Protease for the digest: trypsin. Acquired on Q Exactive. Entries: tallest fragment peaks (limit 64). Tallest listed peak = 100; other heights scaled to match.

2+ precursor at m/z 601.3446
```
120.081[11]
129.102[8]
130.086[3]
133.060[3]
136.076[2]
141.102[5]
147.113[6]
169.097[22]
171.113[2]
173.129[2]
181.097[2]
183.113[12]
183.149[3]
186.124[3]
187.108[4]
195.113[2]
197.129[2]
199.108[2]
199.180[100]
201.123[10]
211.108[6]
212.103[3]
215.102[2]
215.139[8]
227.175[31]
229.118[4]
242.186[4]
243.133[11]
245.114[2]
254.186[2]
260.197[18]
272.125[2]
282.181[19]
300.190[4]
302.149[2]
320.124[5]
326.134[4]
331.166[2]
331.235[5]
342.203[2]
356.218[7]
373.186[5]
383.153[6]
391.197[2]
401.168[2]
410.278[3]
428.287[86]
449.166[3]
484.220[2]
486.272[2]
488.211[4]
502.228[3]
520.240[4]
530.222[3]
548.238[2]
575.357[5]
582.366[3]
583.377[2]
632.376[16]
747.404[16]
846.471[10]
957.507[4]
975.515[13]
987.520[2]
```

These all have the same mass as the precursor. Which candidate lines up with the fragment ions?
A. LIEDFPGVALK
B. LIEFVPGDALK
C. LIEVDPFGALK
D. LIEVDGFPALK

D

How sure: near certain, 99%
Peak labels:
120.081: F immonium
129.102: y1-H2O
130.086: y1-NH3
141.102: internal-PA-CO
147.113: y1
169.097: internal-PA
187.108: internal-VD-CO
199.180: a2
201.123: internal-EV-CO
211.108: internal-EV-H2O
215.102: internal-VD
215.139: internal-IE-CO
227.175: b2
229.118: internal-EV
242.186: y2-H2O
243.133: internal-IE
260.197: y2
272.125: internal-VDG
282.181: internal-PAL
302.149: internal-GFP
320.124: internal-DGF
331.235: y3
342.203: internal-IEV
356.218: b3
373.186: internal-GFPA
401.168: internal-EVDG
410.278: y4-H2O
428.287: y4
575.357: y5
632.376: y6
747.404: y7
846.471: y8
957.507: y9-H2O
975.515: y9